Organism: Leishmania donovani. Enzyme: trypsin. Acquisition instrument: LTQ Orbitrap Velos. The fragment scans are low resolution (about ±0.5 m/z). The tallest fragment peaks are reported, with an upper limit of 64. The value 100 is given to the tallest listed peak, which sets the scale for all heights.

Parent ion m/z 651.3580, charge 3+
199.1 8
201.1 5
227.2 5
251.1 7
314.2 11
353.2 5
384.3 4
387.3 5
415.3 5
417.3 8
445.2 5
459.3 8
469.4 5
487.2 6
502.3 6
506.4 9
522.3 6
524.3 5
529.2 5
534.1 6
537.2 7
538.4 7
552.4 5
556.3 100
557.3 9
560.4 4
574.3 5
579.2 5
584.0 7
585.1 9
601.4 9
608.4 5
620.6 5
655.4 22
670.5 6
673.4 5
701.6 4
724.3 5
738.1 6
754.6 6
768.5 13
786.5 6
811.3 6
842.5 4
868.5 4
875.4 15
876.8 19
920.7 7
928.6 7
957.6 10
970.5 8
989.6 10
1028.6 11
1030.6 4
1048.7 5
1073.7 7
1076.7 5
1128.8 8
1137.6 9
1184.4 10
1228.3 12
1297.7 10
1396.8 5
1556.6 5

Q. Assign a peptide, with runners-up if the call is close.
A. ISMLEVLHTC[Carbamidomethyl]IVPNAVR - high

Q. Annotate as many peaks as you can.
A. 556.3 is y5; 655.4 is y6; 876.8 is y15^2; 768.5 is y7; 314.2 is b3-H2O; 1297.7 is b11; 506.4 is y9-H2O^2; 557.3 is y5 13C; 417.3 is a4; 459.3 is y4; 928.6 is y8; 754.6 is y13^2; 786.5 is b7; 445.2 is b4; 673.4 is b6; 201.1 is b2; 1396.8 is b12; 574.3 is b5

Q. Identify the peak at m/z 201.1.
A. The signal at m/z 201.1 is annotated b2: the first 2 residues (IS), charge 1+.

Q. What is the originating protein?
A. Nucleosome assembly protein, putative (LDBPK_190440, E9BE39), residues 284 to 300; it is shared, with other genes numbering 1.

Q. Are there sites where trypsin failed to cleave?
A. There are none.

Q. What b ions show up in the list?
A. b2, b4, b5, b6, b7, b11 and b12.